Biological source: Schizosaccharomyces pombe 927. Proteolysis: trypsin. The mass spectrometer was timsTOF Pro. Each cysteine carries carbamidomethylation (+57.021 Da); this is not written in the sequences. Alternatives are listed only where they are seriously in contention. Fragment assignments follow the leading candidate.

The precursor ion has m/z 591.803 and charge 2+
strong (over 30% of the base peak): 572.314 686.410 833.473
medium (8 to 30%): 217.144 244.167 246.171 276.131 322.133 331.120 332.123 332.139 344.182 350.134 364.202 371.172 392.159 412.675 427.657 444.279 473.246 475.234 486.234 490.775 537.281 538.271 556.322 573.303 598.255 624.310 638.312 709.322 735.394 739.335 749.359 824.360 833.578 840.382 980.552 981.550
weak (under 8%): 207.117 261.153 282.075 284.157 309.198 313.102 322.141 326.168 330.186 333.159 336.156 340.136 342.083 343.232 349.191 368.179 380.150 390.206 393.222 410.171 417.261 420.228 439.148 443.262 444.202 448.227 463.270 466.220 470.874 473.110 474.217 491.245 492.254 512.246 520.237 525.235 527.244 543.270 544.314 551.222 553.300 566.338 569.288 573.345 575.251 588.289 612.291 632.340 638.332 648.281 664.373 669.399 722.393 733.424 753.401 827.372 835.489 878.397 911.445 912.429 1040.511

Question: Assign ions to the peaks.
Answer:
244.167: y2 +PK
343.232: y3 +V
444.279: y4 +T
686.410: y6 +LE
833.473: y7 +F
980.552: y8 +F
490.775: y8++
350.134: b3 +DSF
739.335: b6 +FLE
840.382: b7 +T
332.123: b3-H2O
322.141: a3
326.168: LET-H2O internal
344.182: LET internal

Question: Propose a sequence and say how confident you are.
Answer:
- DSFFLETVPK - 99%

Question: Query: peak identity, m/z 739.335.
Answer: At m/z 739.335 the ion is b6, which denotes the first 6 residues (DSFFLE), charge 1+.

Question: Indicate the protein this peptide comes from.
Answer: Vacuolar transporter chaperone complex subunit 4 (vtc4, P78810), residues 581 to 590.